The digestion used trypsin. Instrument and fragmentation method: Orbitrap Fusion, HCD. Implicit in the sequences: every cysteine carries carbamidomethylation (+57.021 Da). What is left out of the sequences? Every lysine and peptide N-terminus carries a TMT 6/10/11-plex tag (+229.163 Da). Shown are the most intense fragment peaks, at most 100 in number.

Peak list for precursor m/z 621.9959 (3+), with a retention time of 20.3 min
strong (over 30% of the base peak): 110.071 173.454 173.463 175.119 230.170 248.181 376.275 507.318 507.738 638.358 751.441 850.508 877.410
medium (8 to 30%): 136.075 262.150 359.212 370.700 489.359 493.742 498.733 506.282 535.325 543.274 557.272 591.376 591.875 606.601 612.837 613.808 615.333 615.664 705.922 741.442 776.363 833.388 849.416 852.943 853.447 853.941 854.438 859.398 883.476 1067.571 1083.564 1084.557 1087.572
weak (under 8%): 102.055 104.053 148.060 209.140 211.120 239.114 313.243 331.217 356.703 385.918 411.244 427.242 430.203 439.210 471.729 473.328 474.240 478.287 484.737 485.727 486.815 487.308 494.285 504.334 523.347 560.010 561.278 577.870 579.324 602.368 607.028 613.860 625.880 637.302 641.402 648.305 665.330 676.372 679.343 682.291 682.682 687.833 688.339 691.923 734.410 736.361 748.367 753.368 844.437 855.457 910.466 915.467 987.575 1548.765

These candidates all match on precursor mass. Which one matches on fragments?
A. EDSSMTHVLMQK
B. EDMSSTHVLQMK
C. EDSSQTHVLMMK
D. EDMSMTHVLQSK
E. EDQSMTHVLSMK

C

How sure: 0.99
Peak assignments: 102.055 [immonium E], 104.053 [immonium M], 110.071 [immonium H], 211.120 [TH-CO internal], 230.170 [tag ion], 239.114 [TH internal], 331.217 [a1], 359.212 [b1], 376.275 [y1], 474.240 [b2], 494.285 [y6++], 498.733 [b7-H2O++], 507.318 [y2], 507.738 [b7++], 557.272 [b8++], 561.278 [b3], 613.808 [b9++], 638.358 [y3], 648.305 [b4], 679.343 [b10++], 734.410 [y4-NH3], 748.367 [a5], 751.441 [y4], 776.363 [b5], 849.416 [a6], 850.508 [y5], 859.398 [b6-H2O], 877.410 [b6], 987.575 [y6]